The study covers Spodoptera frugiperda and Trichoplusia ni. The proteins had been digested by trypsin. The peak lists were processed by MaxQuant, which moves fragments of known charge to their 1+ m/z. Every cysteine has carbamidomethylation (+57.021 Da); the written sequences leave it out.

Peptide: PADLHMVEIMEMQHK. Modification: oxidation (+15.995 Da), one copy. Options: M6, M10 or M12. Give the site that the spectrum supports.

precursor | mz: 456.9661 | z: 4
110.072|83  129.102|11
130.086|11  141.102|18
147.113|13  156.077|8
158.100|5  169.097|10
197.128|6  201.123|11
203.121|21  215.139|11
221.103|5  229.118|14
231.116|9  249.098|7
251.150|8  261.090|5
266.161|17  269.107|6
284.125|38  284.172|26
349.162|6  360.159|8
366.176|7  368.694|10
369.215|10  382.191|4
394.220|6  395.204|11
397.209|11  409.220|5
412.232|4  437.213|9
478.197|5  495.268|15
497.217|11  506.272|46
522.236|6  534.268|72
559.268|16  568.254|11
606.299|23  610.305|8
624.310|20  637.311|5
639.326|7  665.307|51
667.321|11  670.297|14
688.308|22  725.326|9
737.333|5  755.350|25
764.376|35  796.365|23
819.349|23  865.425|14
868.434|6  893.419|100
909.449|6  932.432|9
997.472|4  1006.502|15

The modified site is M12, giving PADLHMVEIMEM(+15.99)QHK. Evidence: y4 at 559.268 and y5 at 688.308. Fits M12. Does not fit M10. Checked against b6 at 665.307, b7 at 764.376 and b8 at 893.419: M12 fits, no fit for M6.

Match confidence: 0.99
Marked peaks:
y1: 147.113
y2: 284.172
y3: 412.232
y4: 559.268
y5: 688.308
y6: 819.349
y7: 932.432
b2: 169.097
b3: 284.125
b4: 397.209
b5: 534.268
b6: 665.307
b7: 764.376
b8: 893.419
b9: 1006.502
y1-H2O: 129.102
y1-NH3: 130.086
y2-H2O: 266.161
y3-H2O: 394.220
y3-NH3: 395.204
y4-CH4SO: 495.268
y5-CH4SO: 624.310
y5-H2O: 670.297
y6-CH4SO: 755.350
y7-CH4SO: 868.434
y8-CH4SO: 997.472
y8-H2O²⁺: 522.236
a2: 141.102
a4: 369.215
a5: 506.272
a6: 637.311
a8: 865.425
int DL-CO: 201.123
int MV-CO: 203.121
int DL: 229.118
int MV: 231.116
int LH: 251.150
int ME: 261.090
int HM: 269.107
int MVE: 360.159
int DLH: 366.176
int LHM: 382.191
int ADLH: 437.213
int DLHM: 497.217
imm(H): 110.072